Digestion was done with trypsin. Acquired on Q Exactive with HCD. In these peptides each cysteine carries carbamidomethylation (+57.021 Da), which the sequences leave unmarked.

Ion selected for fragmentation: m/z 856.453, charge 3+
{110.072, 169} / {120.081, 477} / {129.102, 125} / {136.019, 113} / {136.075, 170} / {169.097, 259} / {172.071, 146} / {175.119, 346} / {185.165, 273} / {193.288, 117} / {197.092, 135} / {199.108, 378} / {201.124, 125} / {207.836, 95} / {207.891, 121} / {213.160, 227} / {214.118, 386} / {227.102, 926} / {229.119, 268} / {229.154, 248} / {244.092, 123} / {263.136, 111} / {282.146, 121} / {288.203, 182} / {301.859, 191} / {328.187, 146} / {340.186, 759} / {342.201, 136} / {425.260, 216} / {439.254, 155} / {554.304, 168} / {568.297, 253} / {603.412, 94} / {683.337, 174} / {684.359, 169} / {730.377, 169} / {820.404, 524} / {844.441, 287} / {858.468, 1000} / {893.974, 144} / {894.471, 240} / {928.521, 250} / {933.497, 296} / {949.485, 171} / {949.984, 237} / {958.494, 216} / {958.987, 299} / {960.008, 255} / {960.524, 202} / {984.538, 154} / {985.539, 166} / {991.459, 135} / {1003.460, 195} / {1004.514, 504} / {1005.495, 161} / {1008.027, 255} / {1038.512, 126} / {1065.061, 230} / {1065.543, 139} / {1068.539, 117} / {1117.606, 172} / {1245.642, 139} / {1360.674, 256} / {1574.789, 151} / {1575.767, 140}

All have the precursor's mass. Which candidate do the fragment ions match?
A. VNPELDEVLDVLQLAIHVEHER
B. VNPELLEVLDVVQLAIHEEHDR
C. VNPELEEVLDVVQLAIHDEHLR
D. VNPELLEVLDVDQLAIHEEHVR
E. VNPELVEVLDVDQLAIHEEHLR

E
b and y ion matches: 3 for A, 3 for B, 6 for C, 3 for D and 12 for E.

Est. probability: 99%
Assigned peaks: {"110.072": "imm H", "175.119": "y1", "197.092": "b2-NH3", "214.118": "b2", "288.203": "y2", "328.187": "internal-VEV", "340.186": "internal-PEL", "342.201": "internal-ELV", "425.260": "y3", "439.254": "internal-PELV", "554.304": "y4", "568.297": "internal-PELVE", "820.404": "y6", "844.441": "y14^2+", "893.974": "y15^2+", "894.471": "y15^2+ 13C", "949.485": "y16-H2O^2+", "949.984": "y16-NH3^2+", "958.494": "y16^2+", "958.987": "y16^2+ 13C", "1008.027": "y17^2+", "1117.606": "y9", "1574.789": "y13"}